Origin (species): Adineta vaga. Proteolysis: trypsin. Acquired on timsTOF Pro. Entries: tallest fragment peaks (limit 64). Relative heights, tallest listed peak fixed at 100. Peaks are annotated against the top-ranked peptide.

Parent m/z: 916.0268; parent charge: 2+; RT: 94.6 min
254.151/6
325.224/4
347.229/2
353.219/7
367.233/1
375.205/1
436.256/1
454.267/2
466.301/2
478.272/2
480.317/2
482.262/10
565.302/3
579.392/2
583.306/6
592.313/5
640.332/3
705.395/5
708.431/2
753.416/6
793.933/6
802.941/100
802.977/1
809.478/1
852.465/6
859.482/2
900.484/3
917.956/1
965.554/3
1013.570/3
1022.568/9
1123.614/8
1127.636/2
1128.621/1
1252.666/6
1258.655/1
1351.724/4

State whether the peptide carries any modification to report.
No.

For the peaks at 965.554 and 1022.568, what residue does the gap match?
Subtraction gives 57.014, which matches the residue mass of glycine (G) (57.021).

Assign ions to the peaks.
[(347.229, "y3 +ISK"), (478.272, "y4 +M"), (592.313, "y5 +N"), (705.395, "y6 +I"), (852.465, "y7 +F"), (965.554, "y8 +L"), (1022.568, "y9 +G"), (1123.614, "y10 +T"), (1252.666, "y11 +E"), (1351.724, "y12 +V"), (802.941, "y15(2+) +PGV"), (859.482, "y16(2+) +I"), (480.317, "b5"), (579.392, "b6 +V"), (708.431, "b7 +E"), (809.478, "b8 +T"), (793.933, "y15-H2O(2+)"), (254.151, "internal PGV"), (353.219, "internal PGVV"), (367.233, "internal IPGV"), (375.205, "internal FIN"), (482.262, "internal PGVVE"), (583.306, "internal PGVVET")]

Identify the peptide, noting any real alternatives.
LIPGVVETGLFINMISK
Conf.: 99%